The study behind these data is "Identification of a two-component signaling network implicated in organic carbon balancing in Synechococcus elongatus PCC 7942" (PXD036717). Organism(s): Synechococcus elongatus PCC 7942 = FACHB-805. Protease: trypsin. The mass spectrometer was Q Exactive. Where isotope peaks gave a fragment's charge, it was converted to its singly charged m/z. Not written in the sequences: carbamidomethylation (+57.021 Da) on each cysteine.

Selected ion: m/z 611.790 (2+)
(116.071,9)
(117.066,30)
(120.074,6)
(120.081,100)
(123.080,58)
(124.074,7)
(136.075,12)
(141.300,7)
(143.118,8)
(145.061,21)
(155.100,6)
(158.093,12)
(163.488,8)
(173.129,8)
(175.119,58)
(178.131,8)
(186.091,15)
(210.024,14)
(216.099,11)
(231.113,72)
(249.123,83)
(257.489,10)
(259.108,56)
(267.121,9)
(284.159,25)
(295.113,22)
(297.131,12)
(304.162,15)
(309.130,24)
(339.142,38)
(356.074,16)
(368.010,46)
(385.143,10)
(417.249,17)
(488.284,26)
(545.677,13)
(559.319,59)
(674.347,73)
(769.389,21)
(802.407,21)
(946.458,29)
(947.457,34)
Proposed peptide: EFGSQDAALER, confident
Modified residues: none; Backbone bonds with an ion: 8 of 10; Measured neutral mass: 1221.565 Da; Stretches of unproven order: E1-F2, G3-S4
Labelled peaks:
(116.071,9) <none>
(117.066,30) <internal-GS-CO>
(120.074,6) <none>
(120.081,100) <imm(F)>
(123.080,58) <none>
(124.074,7) <none>
(136.075,12) <none>
(141.300,7) <none>
(143.118,8) <none>
(145.061,21) <internal-GS>
(155.100,6) <none>
(158.093,12) <y1-NH3>
(163.488,8) <none>
(173.129,8) <none>
(175.119,58) <y1>
(178.131,8) <none>
(186.091,15) <none>
(210.024,14) <none>
(216.099,11) <internal-SQ>
(231.113,72) <none>
(249.123,83) <a2>
(257.489,10) <none>
(259.108,56) <b2-H2O>
(267.121,9) <none>
(284.159,25) <none>
(295.113,22) <none>
(297.131,12) <none>
(304.162,15) <y2>
(309.130,24) <none>
(339.142,38) <none>
(356.074,16) <none>
(368.010,46) <none>
(385.143,10) <none>
(417.249,17) <y3>
(488.284,26) <y4>
(545.677,13) <none>
(559.319,59) <y5>
(674.347,73) <y6>
(769.389,21) <none>
(802.407,21) <y7>
(946.458,29) <y9>
(947.457,34) <y9 13C>